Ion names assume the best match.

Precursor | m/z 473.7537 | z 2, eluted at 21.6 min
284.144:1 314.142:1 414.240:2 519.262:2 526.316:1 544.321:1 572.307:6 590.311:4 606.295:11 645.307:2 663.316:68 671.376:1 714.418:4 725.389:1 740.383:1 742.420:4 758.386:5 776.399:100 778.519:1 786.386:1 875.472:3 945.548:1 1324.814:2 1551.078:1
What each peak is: 519.262: y4, 606.295: y5 +S, 663.316: y6 +G, 776.399: y7 +L, 875.472: y8 +V, 671.376: b7, 742.420: b8 +A, 645.307: y6-18, 758.386: y7-18, 725.389: b8-17, 714.418: a8, 414.240: int. LGSR
Proposed sequence: AVLGSRSAW, near certain
Modified residues: none
Elemental formula: C42H67N13O12
Theoretical neutral mass: 945.5032 Da
Mass error: -10.9 ppm
Share of listed intensity explained: 91%
Cleavages seen: 7 of 8
Species: Homo sapiens
Precursor neutral mass: 945.493 Da
Order not shown by the fragments: R6-S7

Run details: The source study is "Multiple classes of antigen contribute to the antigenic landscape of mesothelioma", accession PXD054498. Derived from Homo sapiens. Sample conditions: material: pleural effusion cells; clinical group: epithelioid malignant pleural mesothelioma; extract: HLA class I peptides (W6/32 immunoprecipitation). Was there a digestion step? No, the peptides were measured without protease treatment. Instrument of acquisition: Bruker Daltonics timsTOF series.